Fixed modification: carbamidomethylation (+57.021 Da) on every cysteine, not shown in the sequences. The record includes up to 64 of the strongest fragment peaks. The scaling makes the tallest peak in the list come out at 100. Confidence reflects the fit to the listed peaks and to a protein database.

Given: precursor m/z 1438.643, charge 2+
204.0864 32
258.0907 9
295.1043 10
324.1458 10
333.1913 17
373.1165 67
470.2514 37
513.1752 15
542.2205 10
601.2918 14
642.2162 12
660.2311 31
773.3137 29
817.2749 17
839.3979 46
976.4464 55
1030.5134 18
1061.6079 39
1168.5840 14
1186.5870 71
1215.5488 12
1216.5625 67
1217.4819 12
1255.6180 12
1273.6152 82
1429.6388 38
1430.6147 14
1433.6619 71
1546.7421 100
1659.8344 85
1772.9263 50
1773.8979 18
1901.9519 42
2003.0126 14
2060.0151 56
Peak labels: y2 +WK (333.1913), y3 +H (470.2514), y4 +M (601.2918), y6 +TH (839.3979), y7 +H (976.4464), y9 +PI (1186.5870), y10 +S (1273.6152), y11 +C (1433.6619), y12 +L (1546.7421), y13 +I (1659.8344), y14 +I (1772.9263), y15 +E (1901.9519), y16 +T (2003.0126), y17 +G (2060.0151), y17^2+ (1030.5134), y20^2+ +PCD (1216.5625), b6 (542.2205), b8 +CD (817.2749), b12 (1217.4819), y9-H2O (1168.5840), y10-H2O (1255.6180), parent-H2O^2+ (1429.6388), internal PC (258.0907), internal HW (324.1458), internal PCD (373.1165), internal PCDGTE (660.2311)
Top candidate: GGSENPCDGTEIILCSPIHTHMHWK (99%)
Mods: only the fixed ones
Share of listed intensity explained: 85%
Protein's organism: Dreissena polymorpha
Neutral mass: 2875.271 Da
Residues whose order the peaks leave open: G1-N5, C7-D8, P17-I18, T20-H21, W24-K25

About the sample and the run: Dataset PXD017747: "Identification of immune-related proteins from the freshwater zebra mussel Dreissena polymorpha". Sample source (organism): Dreissena polymorpha. Protease used: trypsin. Acquisition instrument: Q Exactive HF.